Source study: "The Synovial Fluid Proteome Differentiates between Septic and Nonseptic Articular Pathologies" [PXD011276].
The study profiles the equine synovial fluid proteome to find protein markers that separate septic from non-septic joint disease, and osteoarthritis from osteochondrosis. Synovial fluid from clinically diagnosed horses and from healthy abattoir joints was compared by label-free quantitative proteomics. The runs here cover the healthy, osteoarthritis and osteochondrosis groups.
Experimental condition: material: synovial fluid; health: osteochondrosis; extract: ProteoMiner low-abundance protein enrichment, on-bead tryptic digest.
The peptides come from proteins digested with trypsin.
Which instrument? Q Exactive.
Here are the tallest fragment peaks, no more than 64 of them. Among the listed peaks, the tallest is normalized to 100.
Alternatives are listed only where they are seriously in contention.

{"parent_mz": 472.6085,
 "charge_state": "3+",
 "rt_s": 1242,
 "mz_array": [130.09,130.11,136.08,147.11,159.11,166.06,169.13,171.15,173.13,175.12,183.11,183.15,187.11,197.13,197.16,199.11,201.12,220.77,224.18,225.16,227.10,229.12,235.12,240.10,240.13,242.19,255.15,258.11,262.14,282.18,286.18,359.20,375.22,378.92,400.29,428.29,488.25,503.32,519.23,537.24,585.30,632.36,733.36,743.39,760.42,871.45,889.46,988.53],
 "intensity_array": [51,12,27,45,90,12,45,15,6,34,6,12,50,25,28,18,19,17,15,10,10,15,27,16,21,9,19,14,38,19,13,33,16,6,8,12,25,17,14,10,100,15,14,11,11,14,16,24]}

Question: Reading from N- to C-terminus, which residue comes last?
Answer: Lysine, i.e. K.

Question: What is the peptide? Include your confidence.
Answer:
1. KLSVVEQEKIDK [0.99]

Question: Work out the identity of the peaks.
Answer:
y1-NH3 130.09
y1 147.11
b2-H2O 224.18
b2-NH3 225.16
b2 242.19
y2 262.14
SVV internal 286.18
y3 375.22
a4 400.29
b4 428.29
y4 503.32
y5 632.36
y6-NH3 743.39
y6 760.42
y7-H2O 871.45
y7 889.46
y8 988.53

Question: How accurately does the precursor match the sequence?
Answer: The m/z calculates to 472.6083, so the error is +0.4 ppm.

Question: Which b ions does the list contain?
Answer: b2 and b4.